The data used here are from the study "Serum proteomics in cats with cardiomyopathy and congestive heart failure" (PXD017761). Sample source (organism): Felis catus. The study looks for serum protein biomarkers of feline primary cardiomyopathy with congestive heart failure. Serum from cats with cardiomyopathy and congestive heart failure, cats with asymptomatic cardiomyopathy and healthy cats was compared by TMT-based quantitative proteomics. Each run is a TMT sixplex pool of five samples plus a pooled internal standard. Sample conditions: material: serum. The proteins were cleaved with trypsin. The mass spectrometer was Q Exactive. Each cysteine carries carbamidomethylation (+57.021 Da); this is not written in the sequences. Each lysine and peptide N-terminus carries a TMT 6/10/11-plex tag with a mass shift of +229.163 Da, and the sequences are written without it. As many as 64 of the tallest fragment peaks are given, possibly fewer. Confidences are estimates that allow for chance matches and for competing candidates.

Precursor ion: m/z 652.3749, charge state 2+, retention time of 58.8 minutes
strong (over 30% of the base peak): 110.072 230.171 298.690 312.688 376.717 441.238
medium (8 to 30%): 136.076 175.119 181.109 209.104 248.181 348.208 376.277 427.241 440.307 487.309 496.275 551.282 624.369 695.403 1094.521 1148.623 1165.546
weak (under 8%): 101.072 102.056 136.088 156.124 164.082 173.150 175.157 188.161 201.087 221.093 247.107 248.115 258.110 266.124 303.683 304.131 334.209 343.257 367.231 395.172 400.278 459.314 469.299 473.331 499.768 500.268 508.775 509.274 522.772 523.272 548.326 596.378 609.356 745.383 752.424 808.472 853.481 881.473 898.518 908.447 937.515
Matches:
* HELFGDK [low]
Neutral mass: 1302.735 Da
Assigned peaks: H immonium at 110.07; tag ion at 230.17; y_1 at 376.28; y_4 at 695.40; b_2 at 496.28; E immonium at 102.06; y_3 at 548.33; y_6 at 937.52; y_5 at 808.47; b_1 at 367.23; b_3 at 609.36